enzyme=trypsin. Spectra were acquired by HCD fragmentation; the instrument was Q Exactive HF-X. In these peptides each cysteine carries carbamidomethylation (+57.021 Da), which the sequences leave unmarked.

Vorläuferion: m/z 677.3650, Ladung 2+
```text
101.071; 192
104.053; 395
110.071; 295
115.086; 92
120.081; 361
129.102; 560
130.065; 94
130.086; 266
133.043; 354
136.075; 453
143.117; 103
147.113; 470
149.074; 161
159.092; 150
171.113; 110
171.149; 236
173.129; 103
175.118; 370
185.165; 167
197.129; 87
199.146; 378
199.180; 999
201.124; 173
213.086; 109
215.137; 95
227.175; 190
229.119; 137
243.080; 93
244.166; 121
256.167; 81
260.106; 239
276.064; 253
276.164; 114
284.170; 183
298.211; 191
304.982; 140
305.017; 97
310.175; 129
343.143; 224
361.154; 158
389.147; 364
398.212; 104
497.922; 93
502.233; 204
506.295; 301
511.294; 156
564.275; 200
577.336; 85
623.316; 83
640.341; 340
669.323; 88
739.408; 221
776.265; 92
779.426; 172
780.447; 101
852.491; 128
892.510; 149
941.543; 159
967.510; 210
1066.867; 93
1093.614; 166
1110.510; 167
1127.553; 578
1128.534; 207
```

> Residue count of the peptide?
11 amino acid residues.

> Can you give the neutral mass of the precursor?
By the relation M = (m/z − 1.00728) × 2, M is 1352.715 Da.

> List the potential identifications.
IICDLVELNHK, probability 0.99

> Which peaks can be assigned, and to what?
147.113 → y1
284.170 → y2
398.212 → y3
511.294 → y4
640.341 → y5
739.408 → y6
852.491 → y7
967.510 → y8
1127.553 → y9
564.275 → y9^2
227.175 → b2
502.233 → b4
129.102 → y1-H2O
130.086 → y1-NH3
623.316 → y5-NH3
1110.510 → y9-NH3
199.180 → a2
389.147 → int. ICD
110.071 → immonium H
133.043 → immonium C(cam)

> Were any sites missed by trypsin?
No missed sites.

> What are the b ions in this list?
b2 and b4.

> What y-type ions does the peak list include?
y1, y2, y3, y4, y5, y6, y7, y8 and y9.

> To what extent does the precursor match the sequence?
Computed m/z 677.3634, giving +2.4 ppm error.